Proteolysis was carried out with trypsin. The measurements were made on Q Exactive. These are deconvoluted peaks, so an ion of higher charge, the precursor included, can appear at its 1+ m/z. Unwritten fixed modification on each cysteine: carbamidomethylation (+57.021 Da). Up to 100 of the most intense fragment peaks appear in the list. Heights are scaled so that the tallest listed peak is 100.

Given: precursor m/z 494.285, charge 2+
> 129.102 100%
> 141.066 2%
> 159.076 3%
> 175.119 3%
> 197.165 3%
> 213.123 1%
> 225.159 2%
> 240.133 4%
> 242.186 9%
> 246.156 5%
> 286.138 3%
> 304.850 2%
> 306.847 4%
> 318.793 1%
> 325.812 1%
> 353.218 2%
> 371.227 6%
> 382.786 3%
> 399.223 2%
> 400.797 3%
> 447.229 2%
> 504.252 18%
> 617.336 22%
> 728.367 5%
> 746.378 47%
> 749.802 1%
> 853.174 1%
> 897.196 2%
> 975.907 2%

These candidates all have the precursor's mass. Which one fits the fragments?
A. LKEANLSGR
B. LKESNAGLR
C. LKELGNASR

Option C.

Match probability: 0.99
Peak labels: 175.119 y1; 447.229 y4; 504.252 y5; 617.336 y6; 746.378 y7; 242.186 b2; 371.227 b3; 728.367 y7-18; 225.159 b2-17; 353.218 b3-18; 141.066 internal AS-18; 159.076 internal AS